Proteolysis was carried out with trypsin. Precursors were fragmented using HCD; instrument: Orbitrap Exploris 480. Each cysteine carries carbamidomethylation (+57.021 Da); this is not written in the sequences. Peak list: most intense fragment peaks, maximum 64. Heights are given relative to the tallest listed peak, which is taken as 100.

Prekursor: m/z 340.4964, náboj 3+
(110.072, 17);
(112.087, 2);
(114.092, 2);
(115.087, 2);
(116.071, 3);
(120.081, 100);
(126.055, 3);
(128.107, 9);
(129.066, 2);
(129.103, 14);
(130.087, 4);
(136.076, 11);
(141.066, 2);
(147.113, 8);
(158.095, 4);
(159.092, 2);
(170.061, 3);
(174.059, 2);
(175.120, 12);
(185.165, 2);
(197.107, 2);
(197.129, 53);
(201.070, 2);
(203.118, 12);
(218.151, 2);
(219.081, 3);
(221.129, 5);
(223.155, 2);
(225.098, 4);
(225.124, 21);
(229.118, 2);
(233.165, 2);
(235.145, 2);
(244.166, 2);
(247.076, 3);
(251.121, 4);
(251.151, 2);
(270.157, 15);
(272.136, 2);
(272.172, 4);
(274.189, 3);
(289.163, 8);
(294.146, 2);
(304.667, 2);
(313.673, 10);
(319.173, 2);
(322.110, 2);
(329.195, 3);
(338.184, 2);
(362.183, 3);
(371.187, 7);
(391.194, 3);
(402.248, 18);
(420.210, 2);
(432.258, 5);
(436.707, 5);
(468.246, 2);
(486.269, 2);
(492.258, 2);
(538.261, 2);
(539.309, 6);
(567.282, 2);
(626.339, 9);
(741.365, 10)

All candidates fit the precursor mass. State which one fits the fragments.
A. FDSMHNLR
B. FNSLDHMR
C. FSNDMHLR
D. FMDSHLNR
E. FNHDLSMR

Result: D, FMDSHLNR.

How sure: 99%
Annotated peaks: 175.120 y1+, 289.163 y2+, 402.248 y3+, 539.309 y4+, 270.157 y4++, 626.339 y5+, 313.673 y5++, 741.365 y6+, 371.187 y6++, 436.707 y7++, 158.095 y1-NH3+, 272.136 y2-NH3+, 304.667 y5-H2O++, 362.183 y6-H2O++, 251.121 a2+, 219.081 int MD-CO, 223.155 int HL-CO, 225.098 int SH, 247.076 int MD, 251.151 int HL, 338.184 int SHL, 110.072 imm H, 112.087 imm R-NH3, 120.081 imm F